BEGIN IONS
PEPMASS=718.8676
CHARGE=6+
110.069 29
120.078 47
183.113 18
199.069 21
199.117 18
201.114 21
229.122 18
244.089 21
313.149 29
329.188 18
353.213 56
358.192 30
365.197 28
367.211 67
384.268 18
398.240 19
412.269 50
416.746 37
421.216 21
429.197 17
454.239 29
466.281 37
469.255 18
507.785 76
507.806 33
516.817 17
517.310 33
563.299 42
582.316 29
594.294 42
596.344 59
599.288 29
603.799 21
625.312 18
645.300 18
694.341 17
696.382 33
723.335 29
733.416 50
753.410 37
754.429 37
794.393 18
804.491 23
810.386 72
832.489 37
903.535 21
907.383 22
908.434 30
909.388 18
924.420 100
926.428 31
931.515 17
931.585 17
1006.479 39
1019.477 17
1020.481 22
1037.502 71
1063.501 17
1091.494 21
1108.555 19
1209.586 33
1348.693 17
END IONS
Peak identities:
y5	594.294
y6 +E	723.335
y7 +S	810.386
y8 +N	924.420
y9 +L	1037.502
y10 +A	1108.555
y11 +T	1209.586
b4	412.269
b6 +PS	596.344
b7 +H	733.416
b7^2+	367.211
b8 +V	832.489
b8^2+	416.746
b9^2+ +V	466.281
b11^2+ +TM	582.316
b13^2+ +LD	696.382
b14^2+ +N	753.410
y8-17	907.383
y9-18	1019.477
y9-17	1020.481
y10-17	1091.494
a8	804.491
internal PTN	313.149
internal NLH	365.197
internal PTNLH	563.299
imm. H	110.069
imm. F	120.078
Candidate peptides:
* RAALPSHVVTMLDNFPTNLHPMSQLSAAVTALNSESNFAR | fairly confident, 90%
Modifications: none; Theoretical neutral mass: 4307.1579 Da; Mass error: +0.9 ppm; Cleavages seen: 15 of 39; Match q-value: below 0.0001; Protein's organism: Homo sapiens; Precursor neutral mass: 4307.162 Da; Order not shown by the fragments: R1-L4, P5-S6, T10-M11, L12-D13, F15-V29, S36-R40

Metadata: Derived from Homo sapiens. Digested with trypsin. Data acquired on TripleTOF 5600.